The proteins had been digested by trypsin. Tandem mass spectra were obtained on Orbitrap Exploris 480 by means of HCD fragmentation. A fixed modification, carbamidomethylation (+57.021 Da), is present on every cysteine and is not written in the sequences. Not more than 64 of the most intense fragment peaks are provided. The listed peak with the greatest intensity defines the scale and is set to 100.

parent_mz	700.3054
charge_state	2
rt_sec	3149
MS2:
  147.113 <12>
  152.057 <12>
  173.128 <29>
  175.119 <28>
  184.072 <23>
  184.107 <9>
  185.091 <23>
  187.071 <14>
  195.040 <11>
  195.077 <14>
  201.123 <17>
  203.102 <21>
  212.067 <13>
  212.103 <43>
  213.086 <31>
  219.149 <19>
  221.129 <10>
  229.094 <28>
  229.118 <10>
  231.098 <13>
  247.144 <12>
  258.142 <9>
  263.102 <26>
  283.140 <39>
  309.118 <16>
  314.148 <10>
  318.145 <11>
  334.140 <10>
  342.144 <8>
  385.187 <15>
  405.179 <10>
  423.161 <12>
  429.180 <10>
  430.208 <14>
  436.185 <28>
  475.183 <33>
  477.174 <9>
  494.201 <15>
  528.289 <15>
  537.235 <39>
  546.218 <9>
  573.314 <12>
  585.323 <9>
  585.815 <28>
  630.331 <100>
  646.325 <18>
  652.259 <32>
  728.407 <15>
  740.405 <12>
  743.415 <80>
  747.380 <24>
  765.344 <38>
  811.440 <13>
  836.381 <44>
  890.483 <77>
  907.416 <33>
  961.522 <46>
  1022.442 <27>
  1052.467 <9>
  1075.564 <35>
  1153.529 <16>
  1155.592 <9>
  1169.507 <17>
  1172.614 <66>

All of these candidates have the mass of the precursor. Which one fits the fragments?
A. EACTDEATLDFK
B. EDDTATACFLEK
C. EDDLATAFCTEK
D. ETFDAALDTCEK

Candidate D, ETFDAALDTCEK. The matched b and y ions number 1 for A, 1 for B, 2 for C and 10 for D.

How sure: confident, 99%
Peak assignments: y7 = 836.381; y4 = 537.235; y6 = 765.344; b4-18 = 475.183; y8 = 907.416; y5 = 652.259; b2-18 = 213.086; y3 = 436.185; y9 = 1022.442; a2 = 203.102; y10 = 1169.507; b2 = 231.098; y1 = 147.113; int. FDA = 334.140; int. FDAA = 405.179; b5-18 = 546.218; y2-18 = 258.142